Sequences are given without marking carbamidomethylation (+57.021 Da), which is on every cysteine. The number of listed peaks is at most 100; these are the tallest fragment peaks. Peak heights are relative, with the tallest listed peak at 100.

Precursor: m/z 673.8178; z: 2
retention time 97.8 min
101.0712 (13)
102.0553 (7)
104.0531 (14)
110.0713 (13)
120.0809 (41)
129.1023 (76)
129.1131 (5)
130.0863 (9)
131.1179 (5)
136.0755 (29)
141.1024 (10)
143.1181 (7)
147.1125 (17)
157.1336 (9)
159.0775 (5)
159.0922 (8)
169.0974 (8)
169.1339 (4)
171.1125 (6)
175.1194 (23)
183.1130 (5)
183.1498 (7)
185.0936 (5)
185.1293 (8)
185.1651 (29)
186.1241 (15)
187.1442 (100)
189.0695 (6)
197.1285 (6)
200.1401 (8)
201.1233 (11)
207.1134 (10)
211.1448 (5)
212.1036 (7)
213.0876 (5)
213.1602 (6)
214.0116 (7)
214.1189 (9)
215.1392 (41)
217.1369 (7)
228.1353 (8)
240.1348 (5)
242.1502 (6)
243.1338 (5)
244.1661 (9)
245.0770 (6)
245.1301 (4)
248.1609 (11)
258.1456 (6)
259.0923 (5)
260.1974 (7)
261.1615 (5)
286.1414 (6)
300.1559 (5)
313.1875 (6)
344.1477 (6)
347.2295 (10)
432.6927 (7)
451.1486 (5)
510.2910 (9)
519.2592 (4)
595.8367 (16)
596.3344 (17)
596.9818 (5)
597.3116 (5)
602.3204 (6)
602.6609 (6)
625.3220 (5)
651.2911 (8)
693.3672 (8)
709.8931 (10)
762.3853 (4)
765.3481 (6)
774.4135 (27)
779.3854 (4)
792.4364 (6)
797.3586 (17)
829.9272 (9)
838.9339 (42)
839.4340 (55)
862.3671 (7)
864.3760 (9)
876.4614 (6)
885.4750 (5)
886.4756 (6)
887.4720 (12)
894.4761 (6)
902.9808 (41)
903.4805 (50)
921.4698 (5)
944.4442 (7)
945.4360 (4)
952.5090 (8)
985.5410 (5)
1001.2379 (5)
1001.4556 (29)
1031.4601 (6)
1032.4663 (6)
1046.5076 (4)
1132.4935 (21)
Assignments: 147.1125 is y1 +K, 248.1609 is y2 +T, 347.2295 is y3 +V, 510.2910 is y4 +Y, 625.3220 is y5 +D, 797.3586 is y7 +GD, 944.4442 is y8 +F, 1001.4556 is y9 +G, 1132.4935 is y10 +M, 215.1392 is b2 +TL, 129.1023 is y1-H2O, 130.0863 is y1-NH3, 197.1285 is b2-H2O, 187.1442 is a2, 451.1486 is internal GDDY, 104.0531 is immonium M, 120.0809 is immonium F, 136.0755 is immonium Y
Candidate: TLMGFGDDYVTK
Confidence: confident
Modified residues: none; Molecular formula: C60H91N13O20S; Theoretical neutral mass: 1345.6224 Da; Error: -1.0 ppm; Share of listed intensity explained: 36%; Bonds covered: 9 of 11; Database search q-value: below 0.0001; Order not fixed by the main ion series: T1-L2, G6-D7

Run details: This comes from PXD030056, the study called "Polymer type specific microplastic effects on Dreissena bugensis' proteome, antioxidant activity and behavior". Sample species: Dreissena rostriformis bugensis. Conditions of this sample: material: digestive gland. Digestion of the proteins employed trypsin. Instrument = Q Exactive HF-X.